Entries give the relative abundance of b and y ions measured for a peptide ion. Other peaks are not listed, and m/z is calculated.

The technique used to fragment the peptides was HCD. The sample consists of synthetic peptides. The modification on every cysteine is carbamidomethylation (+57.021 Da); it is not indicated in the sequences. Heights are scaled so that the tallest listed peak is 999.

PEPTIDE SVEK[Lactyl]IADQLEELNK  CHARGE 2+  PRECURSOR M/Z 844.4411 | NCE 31
147.11 779 y1
187.11 552 b2
261.16 518 y2
316.15 308 b3
374.24 586 y3
472.24 93 b8^2+
503.28 331 y4
516.27 999 b4
593.30 43 b10^2+
629.35 394 b5
700.39 82 b6
745.41 468 y6
751.39 71 y12^2+
815.41 234 b7
873.47 149 y7
988.49 467 y8
1059.53 961 y9
1172.62 496 y10
1314.64 27 b11
1372.73 236 y11

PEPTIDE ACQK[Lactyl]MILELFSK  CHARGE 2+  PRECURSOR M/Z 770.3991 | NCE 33
147.11 196 y1
234.14 589 y2
381.21 600 y3
402.69 22 b6^2+
494.30 483 y4
590.84 15 y9^2+
623.34 455 y5
654.87 43 y10^2+
736.42 783 y6
849.51 658 y7
980.55 999 y8
1180.66 615 y9
1308.72 274 y10

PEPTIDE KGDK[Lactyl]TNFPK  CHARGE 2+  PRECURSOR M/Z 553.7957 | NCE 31
147.11 298 y1
186.12 56 b2
244.17 999 y2
301.15 126 b3
391.23 154 y3
432.22 113 b7^2+
489.75 22 y8^2+
501.27 156 b4
505.28 128 y4
606.32 45 y5
716.36 124 b6
806.44 128 y6
863.43 261 b7
921.47 94 y7
978.49 346 y8

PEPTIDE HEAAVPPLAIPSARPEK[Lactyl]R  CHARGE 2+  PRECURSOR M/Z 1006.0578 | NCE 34
175.12 512 y1
267.11 498 b2
338.15 252 b3
375.24 323 y2
409.18 781 b4
508.25 999 b5
752.44 700 y13^2+
1503.86 615 y13

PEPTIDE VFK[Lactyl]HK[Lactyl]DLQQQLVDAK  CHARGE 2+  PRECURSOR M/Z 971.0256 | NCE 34
147.11 420 y1
218.15 999 y2
247.14 197 b2
333.18 738 y3
432.25 469 y4
447.26 349 b3
545.33 245 y5
570.81 132 b8^2+
584.32 219 b4
634.84 278 b9^2+
673.39 192 y6
747.90 334 y12^2+
784.44 391 b5
847.96 229 y13^2+
899.46 506 b6
1012.55 374 b7
1140.60 564 b8
1157.62 458 y10
1268.66 187 b9
1357.73 307 y11
1396.72 260 b10
1494.79 181 y12
1509.81 151 b11

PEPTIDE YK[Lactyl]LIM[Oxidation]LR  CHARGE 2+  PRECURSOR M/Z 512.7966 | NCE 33
175.12 999 y1
288.20 299 y2
364.19 400 b2
431.26 118 y6^2+
435.24 290 y3
477.27 104 b3
548.32 269 y4
661.41 956 y5
861.52 193 y6

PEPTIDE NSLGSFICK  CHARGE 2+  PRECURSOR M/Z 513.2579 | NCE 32
147.11 690 y1
202.08 950 b2
307.14 761 y2
315.17 428 b3
420.23 310 y3
567.30 230 y4
654.33 94 y5
711.35 999 y6
911.47 73 y8